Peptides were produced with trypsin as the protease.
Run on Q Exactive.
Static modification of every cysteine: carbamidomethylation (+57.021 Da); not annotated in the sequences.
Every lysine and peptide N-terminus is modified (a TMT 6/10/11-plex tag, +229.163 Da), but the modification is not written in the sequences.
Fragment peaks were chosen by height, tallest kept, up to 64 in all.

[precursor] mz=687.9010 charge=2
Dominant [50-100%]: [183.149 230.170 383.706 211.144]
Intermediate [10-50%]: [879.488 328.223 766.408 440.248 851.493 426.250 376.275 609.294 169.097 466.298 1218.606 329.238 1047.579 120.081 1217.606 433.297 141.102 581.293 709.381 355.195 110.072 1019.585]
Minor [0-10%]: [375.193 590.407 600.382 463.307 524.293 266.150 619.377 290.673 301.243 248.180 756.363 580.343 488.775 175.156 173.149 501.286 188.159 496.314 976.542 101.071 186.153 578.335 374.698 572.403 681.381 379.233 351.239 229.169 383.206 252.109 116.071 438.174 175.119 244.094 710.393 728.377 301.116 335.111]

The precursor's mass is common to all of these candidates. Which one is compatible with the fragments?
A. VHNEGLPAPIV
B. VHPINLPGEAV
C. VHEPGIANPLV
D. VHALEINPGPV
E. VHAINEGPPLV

Choice A, VHNEGLPAPIV. Ion types: b and y; matched: 14 for A, 3 for B, 5 for C, 2 for D and 5 for E.

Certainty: very strong
Assigned peaks: 110.072 -> imm H, 230.170 -> whole tag, 266.150 -> int PAP, 301.116 -> int NEG, 301.243 -> a_1, 328.223 -> y_3, 329.238 -> b_1, 374.698 -> b_5-18^2+, 375.193 -> b_5-17^2+, 379.233 -> int LPAP, 383.706 -> b_5^2+, 438.174 -> int HNEG, 440.248 -> b_6^2+, 466.298 -> b_2, 488.775 -> b_7^2+, 496.314 -> y_5, 524.293 -> b_8^2+, 580.343 -> b_3, 709.381 -> b_4, 766.408 -> b_5, 851.493 -> a_6, 879.488 -> b_6, 976.542 -> b_7, 1019.585 -> a_8, 1047.579 -> b_8